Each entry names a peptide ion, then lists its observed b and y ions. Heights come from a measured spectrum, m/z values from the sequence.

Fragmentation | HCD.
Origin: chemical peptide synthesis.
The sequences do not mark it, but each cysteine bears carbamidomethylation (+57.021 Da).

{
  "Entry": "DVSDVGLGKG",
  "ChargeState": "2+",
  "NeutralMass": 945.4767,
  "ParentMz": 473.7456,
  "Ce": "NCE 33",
  "mz_array": [204.134,215.103,261.156,302.135,374.240,417.162,431.261,530.330,645.357,732.389,831.457],
  "intensity_array": [15,42,36,9,12,8,37,35,16,100,12],
  "ion": ["y2","b2","y3","b3","y4","b4","y5","y6","y7","y8","y9"]
}

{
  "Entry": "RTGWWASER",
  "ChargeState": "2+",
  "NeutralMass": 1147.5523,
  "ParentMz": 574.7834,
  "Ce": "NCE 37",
  "mz_array": [175.119,258.156,304.162,315.178,344.172,391.194,446.209,462.231,501.257,648.310,687.336,758.373,834.389,845.405,891.411,974.448,992.458],
  "intensity_array": [100,2,5,4,3,8,1,19,19,25,26,25,8,12,34,27,46],
  "ion": ["y1","b2","y2","b3","b5 2+","y3","y7 2+","y4","b4","y5","b5","b6","y6","b7","y7","b8","y8"]
}

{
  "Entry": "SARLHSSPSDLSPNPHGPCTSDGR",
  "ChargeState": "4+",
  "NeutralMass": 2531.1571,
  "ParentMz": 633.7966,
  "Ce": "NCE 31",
  "mz_array": [159.076,175.119,232.140,283.164,315.178,326.680,370.196,396.669,418.722,425.180,428.262,432.191,434.199,461.202,462.238,493.709,519.752,535.247,542.235,565.320,576.294,580.952,598.601,599.257,619.810,627.611,647.783,652.353,668.336,691.299,695.278,725.358,739.385,747.841,773.884,792.331,805.355,848.871,849.352,897.397,940.913,984.429,986.411,1038.496,1083.464,1197.507,1238.612,1294.559],
  "intensity_array": [2,4,63,26,4,31,35,4,5,6,5,11,5,2,10,15,90,6,50,43,20,3,52,38,29,6,100,16,3,64,4,16,68,26,3,27,26,41,97,43,6,3,10,11,21,3,5,9],
  "ion": ["b2","y1","y2","b5 2+","b3","b6 2+","b7 2+","y7 2+","b8 2+","y8 2+","b4","y12 3+","y4","y13 3+","b9 2+","y9 2+","b10 2+","y5","y10 2+","b5","b11 2+","b17 3+","y17 3+","y11 2+","b12 2+","y18 3+","y12 2+","b6","b13 2+","y13 2+","y6","b14 2+","b7","y14 2+","b15 2+","y7","y15 2+","y16 2+","y8","y17 2+","y18 2+","y19 2+","y9","b10","y10","y11","b12","y12"]
}

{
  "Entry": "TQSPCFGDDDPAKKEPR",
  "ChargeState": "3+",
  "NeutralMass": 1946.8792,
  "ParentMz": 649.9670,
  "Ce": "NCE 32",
  "mz_array": [175.119,230.114,272.172,317.146,329.206,364.724,401.214,413.251,470.764,528.278,529.309,585.791,614.302,657.404,687.836,728.441,767.851,816.378,825.494,859.894,940.521,1055.548,1170.575,1227.596,1374.665,1534.695],
  "intensity_array": [5,100,79,34,4,3,11,65,9,8,20,3,28,10,36,5,35,100,68,79,12,8,4,16,13,3],
  "ion": ["y1","b2","y2","b3","y5 2+","y6 2+","y3","y7 2+","y8 2+","y9 2+","y4","y10 2+","y11 2+","y5","y12 2+","y6","y13 2+","y14 2+","y7","y15 2+","y8","y9","y10","y11","y12","y13"]
}

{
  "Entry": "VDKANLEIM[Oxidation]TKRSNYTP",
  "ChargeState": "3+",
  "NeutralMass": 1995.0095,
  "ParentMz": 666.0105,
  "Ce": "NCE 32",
  "mz_array": [116.071,215.103,217.118,343.198,385.706,414.235,442.248,515.766,528.278,566.289,613.814,641.362,678.335,708.387,734.877,751.903,770.404,791.898,808.925,827.417,865.453,883.488,890.457,891.464,940.980,948.978,966.500,1113.536],
  "intensity_array": [100,10,23,6,5,15,1,2,7,2,4,10,3,2,5,3,21,8,6,16,3,8,11,24,23,6,6,5],
  "ion": ["y1","b2","y2","b3","b7 2+","b4","b8 2+","b9 2+","b5","b10 2+","y10 2+","b6","y11 2+","b12 2+","y12 2+","b13 2+","b7","y13 2+","b14 2+","y14 2+","y7","b8","b15 2+","y15 2+","b16 2+","y16 2+","y8","y9"]
}